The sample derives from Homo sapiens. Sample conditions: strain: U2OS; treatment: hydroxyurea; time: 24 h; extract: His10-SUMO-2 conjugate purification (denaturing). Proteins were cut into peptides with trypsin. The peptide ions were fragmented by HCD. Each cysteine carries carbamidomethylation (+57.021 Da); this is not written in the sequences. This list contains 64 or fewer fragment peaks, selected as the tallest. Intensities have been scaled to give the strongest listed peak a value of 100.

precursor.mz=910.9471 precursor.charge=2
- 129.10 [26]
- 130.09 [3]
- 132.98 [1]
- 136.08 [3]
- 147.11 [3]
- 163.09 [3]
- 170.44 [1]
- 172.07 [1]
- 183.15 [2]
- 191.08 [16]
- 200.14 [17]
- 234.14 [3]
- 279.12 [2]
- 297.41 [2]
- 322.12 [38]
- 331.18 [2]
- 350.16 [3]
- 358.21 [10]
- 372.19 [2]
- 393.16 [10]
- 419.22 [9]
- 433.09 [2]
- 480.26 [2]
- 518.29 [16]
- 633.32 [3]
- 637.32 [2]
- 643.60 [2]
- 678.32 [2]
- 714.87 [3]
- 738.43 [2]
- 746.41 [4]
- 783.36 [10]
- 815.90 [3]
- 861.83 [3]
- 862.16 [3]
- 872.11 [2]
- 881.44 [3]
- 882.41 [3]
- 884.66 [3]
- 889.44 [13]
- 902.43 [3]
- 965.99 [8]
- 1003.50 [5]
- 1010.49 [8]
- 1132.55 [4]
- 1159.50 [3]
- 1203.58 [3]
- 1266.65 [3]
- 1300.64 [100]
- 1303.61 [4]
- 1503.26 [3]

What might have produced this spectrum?
(carb)-FMAKPAEEQLDVGQSK (prob. 99%)

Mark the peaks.
147.11: y1 +K
234.14: y2 +S
419.22: y4 +GQ
518.29: y5 +V
633.32: y6 +D
746.41: y7 +L
1003.50: y9 +EQ
1132.55: y10 +E
1203.58: y11 +A
1300.64: y12 +P
714.87: y13++ +K
815.90: y15++ +MA
191.08: b1 +(carb)-F
322.12: b2 +M
393.16: b3 +A
1303.61: b11
129.10: y1-H2O
130.09: y1-NH3
163.09: a1
902.43: precursor-NH3++
200.14: internal-AK
372.19: internal-VGQS

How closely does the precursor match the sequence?
Expected m/z 910.9460; deviation +1.2 ppm.

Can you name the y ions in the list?
y1, y2, y4, y5, y6, y7, y9, y10, y11, y12, y13 and y15.